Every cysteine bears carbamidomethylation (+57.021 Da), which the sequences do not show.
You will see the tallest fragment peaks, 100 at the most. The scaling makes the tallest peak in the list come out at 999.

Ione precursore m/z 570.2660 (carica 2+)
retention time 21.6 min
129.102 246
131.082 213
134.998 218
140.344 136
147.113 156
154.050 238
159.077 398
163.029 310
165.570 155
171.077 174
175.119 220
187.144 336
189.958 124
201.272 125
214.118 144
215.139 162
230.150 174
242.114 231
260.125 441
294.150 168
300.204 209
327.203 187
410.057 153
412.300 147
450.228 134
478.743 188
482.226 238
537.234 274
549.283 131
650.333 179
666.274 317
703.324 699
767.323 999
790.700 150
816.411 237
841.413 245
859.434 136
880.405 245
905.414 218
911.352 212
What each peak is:
- y1, 147.113
- y2, 294.150
- y4, 537.234
- y5, 666.274
- y6, 767.323
- y7, 880.405
- b2, 159.077
- b3, 260.125
- y1-18, 129.102
- y2-64, 230.150
- y6-64, 703.324
- y7-64, 816.411
- y8-18^2+, 482.226
- b3-18, 242.114
- a2, 131.082
Potential peptides:
* TGTLTENEM[+15.9949]K (99%)
Formula: C45H78N12O20S | Calculated mass: 1138.5176 Da | Error: -0.1 ppm | Matched intensity: 52% | Bonds covered: 7 of 9 | Order taken from the database: T1-G2, N7-E8

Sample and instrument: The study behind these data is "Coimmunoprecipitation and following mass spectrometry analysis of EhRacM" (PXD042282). organism=Entamoeba histolytica HM-1:IMSS. Peptides were generated by digestion with trypsin. Instrument = Orbitrap Fusion Lumos.